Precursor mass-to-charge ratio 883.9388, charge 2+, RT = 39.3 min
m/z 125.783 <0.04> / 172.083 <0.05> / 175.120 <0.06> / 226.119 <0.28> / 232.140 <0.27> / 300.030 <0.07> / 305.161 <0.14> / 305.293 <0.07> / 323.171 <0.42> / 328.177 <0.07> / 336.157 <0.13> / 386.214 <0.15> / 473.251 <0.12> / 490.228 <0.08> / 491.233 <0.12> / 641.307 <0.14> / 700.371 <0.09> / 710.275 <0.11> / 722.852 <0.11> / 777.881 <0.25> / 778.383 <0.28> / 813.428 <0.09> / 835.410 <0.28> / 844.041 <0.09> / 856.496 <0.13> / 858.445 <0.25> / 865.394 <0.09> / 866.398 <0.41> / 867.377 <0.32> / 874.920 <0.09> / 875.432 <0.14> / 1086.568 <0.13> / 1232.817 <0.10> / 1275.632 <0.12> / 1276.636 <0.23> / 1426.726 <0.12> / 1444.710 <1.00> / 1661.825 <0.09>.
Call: PPQPSSSEVSAVQSPGGR
Estimated probability: 0.99
Runners-up: n/a
PTMs: none; Chemical formula: C73H119N23O28; Theoretical neutral mass: 1765.8595 Da; Explained intensity: 65%; Cleavages seen: 9 of 17; From protein: Cyclin-I2 (CCNI2, Q6ZMN8); Location: 8-25; Species: Homo sapiens; Measured neutral mass: 1765.863 Da; Order not fixed by the main ion series: P2-Q3, P4-S7, E8-V9, S10-A11, V12-Q13, P15-G16
Marked peaks: y1 at 175.120, PQ internal at 226.119, y2 at 232.140, b3-H2O at 305.161, b3 at 323.171, y4 at 386.214, y5 at 473.251, b5-NH3 at 490.228, y7 at 700.371, y15^2 at 722.852, y16-H2O^2 at 777.881, y16-NH3^2 at 778.383, y17^2 at 835.410, y9 at 858.445, parent-H2O^2 at 874.920, parent-NH3^2 at 875.432, y11 at 1086.568, b13-H2O at 1276.636, y15 at 1444.710

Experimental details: The sample was taken from Homo sapiens. The spectra were recorded with HCD fragmentation.